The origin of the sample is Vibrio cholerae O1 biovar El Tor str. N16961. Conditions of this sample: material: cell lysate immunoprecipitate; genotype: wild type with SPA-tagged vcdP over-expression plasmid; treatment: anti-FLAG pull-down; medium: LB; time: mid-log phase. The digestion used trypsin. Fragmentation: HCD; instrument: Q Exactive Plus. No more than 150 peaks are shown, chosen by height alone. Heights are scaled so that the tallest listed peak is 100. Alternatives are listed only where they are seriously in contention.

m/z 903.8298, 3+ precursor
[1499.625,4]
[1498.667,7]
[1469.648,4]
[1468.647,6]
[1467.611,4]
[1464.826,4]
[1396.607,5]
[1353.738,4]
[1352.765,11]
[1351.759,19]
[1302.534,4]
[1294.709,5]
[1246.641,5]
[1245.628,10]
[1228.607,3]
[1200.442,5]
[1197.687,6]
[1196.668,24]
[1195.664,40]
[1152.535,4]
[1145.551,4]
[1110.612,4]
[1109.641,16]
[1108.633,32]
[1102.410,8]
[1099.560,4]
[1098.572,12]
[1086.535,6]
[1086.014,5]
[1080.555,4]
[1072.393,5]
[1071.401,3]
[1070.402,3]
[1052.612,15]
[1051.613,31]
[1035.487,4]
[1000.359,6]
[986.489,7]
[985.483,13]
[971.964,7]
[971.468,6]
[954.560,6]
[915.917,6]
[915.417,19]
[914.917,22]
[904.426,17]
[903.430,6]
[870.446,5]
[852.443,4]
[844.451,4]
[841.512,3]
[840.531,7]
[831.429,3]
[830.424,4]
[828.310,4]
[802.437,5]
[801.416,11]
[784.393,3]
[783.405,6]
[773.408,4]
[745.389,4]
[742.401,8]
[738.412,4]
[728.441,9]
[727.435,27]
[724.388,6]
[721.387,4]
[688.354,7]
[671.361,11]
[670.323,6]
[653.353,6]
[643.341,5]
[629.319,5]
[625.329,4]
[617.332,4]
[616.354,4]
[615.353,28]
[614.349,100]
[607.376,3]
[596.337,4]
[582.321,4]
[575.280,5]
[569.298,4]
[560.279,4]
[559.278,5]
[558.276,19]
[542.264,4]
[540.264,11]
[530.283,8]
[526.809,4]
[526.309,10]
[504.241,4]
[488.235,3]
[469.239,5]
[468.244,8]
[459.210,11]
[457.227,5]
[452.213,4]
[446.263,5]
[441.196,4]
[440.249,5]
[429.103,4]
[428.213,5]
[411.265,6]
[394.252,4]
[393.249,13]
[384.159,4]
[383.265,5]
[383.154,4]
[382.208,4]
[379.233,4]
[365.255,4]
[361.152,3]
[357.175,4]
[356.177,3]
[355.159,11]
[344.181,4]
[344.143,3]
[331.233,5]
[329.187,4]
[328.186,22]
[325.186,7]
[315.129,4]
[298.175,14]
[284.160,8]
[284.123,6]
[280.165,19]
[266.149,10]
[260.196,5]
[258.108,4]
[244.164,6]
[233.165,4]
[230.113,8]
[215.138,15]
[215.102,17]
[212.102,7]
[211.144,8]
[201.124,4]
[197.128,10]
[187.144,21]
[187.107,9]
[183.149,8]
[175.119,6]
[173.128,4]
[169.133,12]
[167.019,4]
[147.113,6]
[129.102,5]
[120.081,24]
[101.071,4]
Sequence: TLEDVIAGADLFLGVSGPNLLPADALK
Posterior probability: 99%
Next best: none close
Chemical formula: C123H201N29O39; Matched intensity: 60%; Backbone bonds with an ion: 21 of 26; Protein: NADP-dependent malic enzyme (VC_2681, Q9KNQ0); Residues: 257-283; Taxon: Vibrio cholerae; Neutral mass: 2708.468 Da; Residues whose order the peaks leave open: T1-L2, G8-A9, G14-V15, N19-L20, P22-A23
Peak annotations: y1 147.113; y2 260.196; y3 331.233; y4 446.263; y6 614.349; y7 727.435; y9 954.560; y10 1051.613; y10^2 526.309; y11 1108.633; y12 1195.664; y14 1351.759; y15 1464.826; b2 215.138; b3 344.181; b4 459.210; b5 558.276; b6 671.361; b7 742.401; b9 870.446; b10 985.483; b11 1098.572; b12 1245.628; y1-18 129.102; y6-18 596.337; b2-18 197.128; b4-18 441.196; b5-18 540.264; b6-18 653.353; b7-18 724.388; b9-18 852.443; b11-18 1080.555; a2 187.144; a5 530.283; int LP-28 183.149; int VS 187.107; int LP 211.144; int PN 212.102; int DV 215.102; int ADA 258.108; int PAD 284.123; int AGAD 315.129; int PNL 325.186; int DVI 328.186; int EDV 344.143; int PADA 355.159; int GADL 357.175; int GPNL 382.208; int LEDV 457.227; int PADAL 468.244; immonium F 120.081; int DVI isotope 329.187; y10^2 isotope 526.809; b5 isotope 559.278; y6 isotope 615.353; y6 2nd isotope 616.354; y7 isotope 728.441; b10 isotope 986.489; y10 isotope 1052.612; y11 isotope 1109.641; y12 isotope 1196.668; b12 isotope 1246.641; y14 isotope 1352.765